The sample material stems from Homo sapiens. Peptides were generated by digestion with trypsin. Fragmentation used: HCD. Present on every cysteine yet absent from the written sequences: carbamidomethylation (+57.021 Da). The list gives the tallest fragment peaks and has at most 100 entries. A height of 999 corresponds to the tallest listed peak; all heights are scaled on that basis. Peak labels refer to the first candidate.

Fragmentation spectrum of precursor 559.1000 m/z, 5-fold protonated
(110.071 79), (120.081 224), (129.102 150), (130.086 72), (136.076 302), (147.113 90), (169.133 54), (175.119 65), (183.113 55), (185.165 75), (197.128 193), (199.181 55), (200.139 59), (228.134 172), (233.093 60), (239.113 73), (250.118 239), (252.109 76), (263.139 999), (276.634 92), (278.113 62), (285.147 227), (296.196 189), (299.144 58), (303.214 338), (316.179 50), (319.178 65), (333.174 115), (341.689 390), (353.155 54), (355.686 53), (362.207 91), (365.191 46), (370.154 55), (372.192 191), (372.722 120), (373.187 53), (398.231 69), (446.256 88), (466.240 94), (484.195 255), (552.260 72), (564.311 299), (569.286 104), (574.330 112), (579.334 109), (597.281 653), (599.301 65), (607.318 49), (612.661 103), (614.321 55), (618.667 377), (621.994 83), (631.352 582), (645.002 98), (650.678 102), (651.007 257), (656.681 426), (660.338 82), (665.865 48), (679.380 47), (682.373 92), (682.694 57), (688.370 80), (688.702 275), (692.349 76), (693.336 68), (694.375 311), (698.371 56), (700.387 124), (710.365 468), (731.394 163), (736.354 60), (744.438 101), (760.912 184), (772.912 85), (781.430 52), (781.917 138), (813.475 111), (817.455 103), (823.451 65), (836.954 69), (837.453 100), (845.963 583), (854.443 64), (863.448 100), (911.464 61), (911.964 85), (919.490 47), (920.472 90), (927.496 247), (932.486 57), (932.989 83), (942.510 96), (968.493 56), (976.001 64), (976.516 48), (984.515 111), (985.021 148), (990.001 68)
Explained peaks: 147.113 (y1 +K), 700.387 (y5), 813.475 (y6 +I), 942.510 (y7 +E), 679.380 (y10++ +RKM), 760.912 (y11++ +Y), 817.455 (y12++ +L), 845.963 (y13++ +G), 564.311 (y13+++), 927.496 (y14++ +Y), 618.667 (y14+++), 984.515 (y15++ +N), 656.681 (y15+++), 694.375 (y16+++ +L), 233.093 (b2 +MT), 370.154 (b3 +H), 484.195 (b4 +N), 597.281 (b5 +L), 299.144 (b5++), 710.365 (b6 +L), 355.686 (b6++), 823.451 (b7 +L), 129.102 (y1-H2O), 130.086 (y1-NH3), 836.954 (y13-H2O++), 837.453 (y13-NH3++), 976.001 (y15-NH3++), 692.349 (b6-H2O), 693.336 (b6-NH3), 919.490 (b8-H2O), 920.472 (b8-NH3), 569.286 (a5), 682.373 (a6), 698.371 (parent++++), 353.155 (internal THN), 365.191 (internal HNL), 466.240 (internal THNL), 110.071 (imm(H)), 136.076 (imm(Y)), 985.021 (y15++ iso1)
Leading candidate: MTHNLLLNYGLYRKMEIYRPHK isolated at M+1, probability 0.85
Molecular formula: C127H200N36O31S2 | Cleavages seen: 15 of 21 | Observed mass: 2790.464 Da (M+1 peak)